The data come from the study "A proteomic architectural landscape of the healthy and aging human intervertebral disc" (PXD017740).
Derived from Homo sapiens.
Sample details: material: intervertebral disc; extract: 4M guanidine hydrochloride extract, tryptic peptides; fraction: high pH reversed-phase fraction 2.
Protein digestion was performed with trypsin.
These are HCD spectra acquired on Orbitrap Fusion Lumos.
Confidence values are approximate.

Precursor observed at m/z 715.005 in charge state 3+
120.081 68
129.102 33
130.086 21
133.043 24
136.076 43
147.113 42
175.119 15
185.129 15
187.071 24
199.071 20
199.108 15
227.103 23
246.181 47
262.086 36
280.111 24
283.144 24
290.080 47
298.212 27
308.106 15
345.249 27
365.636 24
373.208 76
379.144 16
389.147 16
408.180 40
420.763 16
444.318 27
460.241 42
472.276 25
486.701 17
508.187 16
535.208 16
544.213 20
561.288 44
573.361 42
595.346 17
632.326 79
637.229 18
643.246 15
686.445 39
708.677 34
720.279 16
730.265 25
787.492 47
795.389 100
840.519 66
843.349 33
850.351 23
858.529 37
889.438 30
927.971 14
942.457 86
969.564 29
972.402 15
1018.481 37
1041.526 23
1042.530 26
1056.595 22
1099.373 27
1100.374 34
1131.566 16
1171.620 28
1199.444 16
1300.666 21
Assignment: C(+57.02)EVM(+15.99)HGIEDSE(-18.01)ATLEVVVK
Estimated confidence: 0.55
Next best: C(+57.02)EVM(+15.99)HGIEDS(-18.01)EATLEVVVK (confidence 0.25); C(+57.02)EVM(+15.99)HGIED(-18.01)SEATLEVVVK (confidence 0.05)
The fragments leave the site open.
Species: Homo sapiens
Ion assignments (first sequence): 129.102 is y1-H2O; 130.086 is y1-NH3; 133.043 is a1; 147.113 is y1; 199.071 is int. SE(-18.01); 246.181 is y2; 262.086 is a2; 290.080 is b2; 298.212 is int. VVV; 345.249 is y3; 365.636 is b6^2; 389.147 is b3; 420.763 is y8-H2O^2; 444.318 is y4; 486.701 is b8^2; 535.208 is b9-H2O^2; 544.213 is b9^2; 573.361 is y5; 643.246 is b11^2; 686.445 is y6; 720.279 is b13-H2O^2; 730.265 is b6; 787.492 is y7; 840.519 is y8-H2O; 843.349 is b7; 850.351 is b15^2; 858.529 is y8; 969.564 is y9; 1056.595 is y10; 1171.620 is y11; 1300.666 is y12